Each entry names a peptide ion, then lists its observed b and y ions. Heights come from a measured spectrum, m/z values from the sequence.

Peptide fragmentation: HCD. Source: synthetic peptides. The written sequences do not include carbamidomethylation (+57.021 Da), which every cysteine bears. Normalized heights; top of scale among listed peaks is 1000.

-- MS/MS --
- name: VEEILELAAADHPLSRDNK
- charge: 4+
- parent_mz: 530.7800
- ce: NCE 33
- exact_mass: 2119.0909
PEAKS
147.113 <50> = y1
207.110 <10> = y5 3+
229.118 <440> = b2
261.156 <170> = y2
358.161 <350> = b3
376.183 <10> = y3
384.863 <10> = y10 3+
408.542 <70> = y11 3+
415.230 <110> = y7 2+
432.221 <70> = y12 3+
471.245 <230> = b4
483.759 <350> = y8 2+
541.273 <100> = y9 2+
576.791 <290> = y10 2+
584.329 <120> = b5
612.310 <800> = y11 2+
619.316 <60> = y5
647.829 <1000> = y12 2+
704.371 <560> = y13 2+
713.372 <210> = b6
732.400 <40> = y6
768.892 <330> = y14 2+
825.434 <280> = y15 2+
826.456 <140> = b7
829.453 <660> = y7
881.976 <30> = y16 2+
966.512 <120> = y8
1081.538 <50> = y9
1152.576 <30> = y10
1223.613 <20> = y11

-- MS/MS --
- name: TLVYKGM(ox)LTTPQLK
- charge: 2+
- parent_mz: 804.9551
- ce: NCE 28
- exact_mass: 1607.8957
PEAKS
147.113 <170> = y1
215.139 <1000> = b2
260.197 <210> = y2
314.207 <780> = b3
388.255 <50> = y3
477.271 <200> = b4
485.308 <920> = y4
566.823 <380> = y10 2+
586.356 <170> = y5
605.366 <50> = b5
648.355 <750> = y11 2+
662.387 <100> = b6
675.360 <20> = b12 2+
687.404 <230> = y6
697.889 <590> = y12 2+
731.902 <70> = b13 2+
754.431 <60> = y13 2+
800.488 <160> = y7
809.423 <80> = b7
922.507 <100> = b8
947.523 <90> = y8
1004.544 <930> = y9
1023.554 <80> = b9
1124.602 <210> = b10
1132.639 <310> = y10
1295.703 <320> = y11
1349.713 <60> = b12
1394.771 <110> = y12
1462.797 <30> = b13

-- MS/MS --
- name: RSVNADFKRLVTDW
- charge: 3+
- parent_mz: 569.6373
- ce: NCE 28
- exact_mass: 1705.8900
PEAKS
205.097 <845> = y1
264.648 <17> = b5 2+
320.124 <431> = y2
322.162 <17> = b6 2+
343.209 <34> = b3
421.172 <86> = y3
457.252 <138> = b4
459.264 <52> = y7 2+
528.289 <52> = b5
532.798 <1000> = y8 2+
537.794 <121> = b9 2+
594.336 <86> = b10 2+
643.316 <621> = b6
643.870 <362> = b11 2+
694.394 <155> = b12 2+
751.907 <1000> = b13 2+
789.425 <69> = y6
790.384 <52> = b7
917.520 <34> = y7

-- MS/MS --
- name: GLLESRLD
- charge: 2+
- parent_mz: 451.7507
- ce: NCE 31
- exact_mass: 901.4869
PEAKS
134.045 <10> = y1
171.113 <220> = b2
247.129 <20> = y2
284.197 <40> = b3
366.698 <40> = y6 2+
403.230 <30> = y3
490.262 <780> = y4
619.305 <1000> = y5
656.373 <30> = b6
732.389 <960> = y6